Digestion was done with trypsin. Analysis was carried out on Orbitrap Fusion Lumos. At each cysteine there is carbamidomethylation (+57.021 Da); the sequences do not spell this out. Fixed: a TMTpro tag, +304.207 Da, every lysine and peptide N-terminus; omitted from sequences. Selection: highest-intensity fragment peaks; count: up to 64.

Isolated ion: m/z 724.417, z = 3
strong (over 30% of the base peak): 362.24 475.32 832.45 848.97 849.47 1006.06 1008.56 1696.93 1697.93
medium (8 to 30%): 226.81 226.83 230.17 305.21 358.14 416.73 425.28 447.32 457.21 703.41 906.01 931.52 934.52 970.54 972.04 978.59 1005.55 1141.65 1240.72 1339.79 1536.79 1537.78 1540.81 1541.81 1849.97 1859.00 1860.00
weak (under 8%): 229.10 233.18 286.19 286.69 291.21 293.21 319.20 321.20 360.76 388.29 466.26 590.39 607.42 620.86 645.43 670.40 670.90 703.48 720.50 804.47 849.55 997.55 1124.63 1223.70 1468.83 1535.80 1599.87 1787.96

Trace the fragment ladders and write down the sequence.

For the precursor at m/z 724.417 in charge state 3+, the neutral mass is 2170.229 Da.

y ladder, read from the C-terminal end, beginning with water plus a proton (19.018):
y2 607.42: +588.40 = possibly K(+304.21) + R (order not shown)
y3 720.50: +113.08 = L/I
y4 849.55: +129.05 = E
y5 978.59: +129.04 = E
y6 1141.65: +163.06 = Y
y7 1240.72: +99.07 = V
y8 1339.79: +99.07 = V
y9 1468.83: +129.04 = E
y10 1599.87: +131.04 = M
y11 1696.93: +97.06 = P
Taking the last y ion from MH+ leaves 474.31 = possibly A + V, or G + L/I, after taking off the terminal +304.21 (order not shown)

Stepping through the b ions from the N-terminus, beginning from a proton (1.007):
b1 362.24: +361.23 = G with the terminal +304.21
b2 475.32: +113.08 = L/I
b4 703.41: +228.09 = possibly M + P, or N + N (order not shown)
b5 832.45: +129.04 = E
b6 931.52: +99.07 = V

These singly charged ions give only part of the sequence: GLPMEVVYEEL[gap 588.40]. L is written for L/I.

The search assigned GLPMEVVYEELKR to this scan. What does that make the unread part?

K[TMTpro]R weighs 588.403, for the gap of 588.40.
Its calculated mass is 2170.232 Da, and the precursor gives 2170.229.

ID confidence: firm
Fragment matches: y2 (607.42), y3 (720.50), y3++ (360.76), y4 (849.55), y4++ (425.28), y5 (978.59), y6 (1141.65), y7 (1240.72), y7++ (620.86), y8 (1339.79), y8++ (670.40), y9 (1468.83), y10 (1599.87), y11 (1696.93), y11++ (848.97), b1 (362.24), b2 (475.32), b4 (703.41), b5 (832.45), b6 (931.52), y2-NH3 (590.39), y3-NH3 (703.48), y6-NH3 (1124.63), y7-NH3 (1223.70), a2 (447.32), a5 (804.47), PME internal (358.14), PMEV internal (457.21), tag ion (305.21), y8++ isotope (670.90), y11++ isotope (849.47), y11 isotope (1697.93)